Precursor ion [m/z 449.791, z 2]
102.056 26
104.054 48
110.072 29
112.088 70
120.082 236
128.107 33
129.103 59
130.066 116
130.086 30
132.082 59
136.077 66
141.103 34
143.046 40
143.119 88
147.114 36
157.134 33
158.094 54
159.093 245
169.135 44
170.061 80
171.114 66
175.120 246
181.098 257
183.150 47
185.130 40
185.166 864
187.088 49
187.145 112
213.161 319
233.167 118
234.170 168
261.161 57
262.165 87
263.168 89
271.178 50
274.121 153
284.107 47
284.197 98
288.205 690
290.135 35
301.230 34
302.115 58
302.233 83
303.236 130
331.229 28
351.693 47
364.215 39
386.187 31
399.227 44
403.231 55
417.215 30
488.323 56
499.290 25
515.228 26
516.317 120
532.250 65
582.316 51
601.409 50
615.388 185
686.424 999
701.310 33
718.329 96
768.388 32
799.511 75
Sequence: VIAVLDLR [99%]
Modified residues: none
Monoisotopic mass: 897.5648 Da
Intensity explained: 56%
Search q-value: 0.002
Precursor neutral mass: 897.567 Da
Order not fixed by the main ion series: none
Fragment ions: [(175.120, "y1"), (288.205, "y2"), (403.231, "y3"), (516.317, "y4"), (615.388, "y5"), (686.424, "y6"), (799.511, "y7"), (213.161, "b2"), (284.197, "b3"), (158.094, "y1-NH3"), (271.178, "y2-NH3"), (499.290, "y4-NH3"), (185.166, "a2"), (143.119, "int AV-CO"), (157.134, "int IA-CO"), (171.114, "int AV"), (185.130, "int IA"), (399.227, "int AVLD"), (112.088, "immonium R-NH3")]

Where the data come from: organism=Bombyx mori. Sample conditions: material: whole animal; time: egg, freshly laid (white); stage: egg. Digest: trypsin. Setup: Orbitrap Exploris 480, HCD.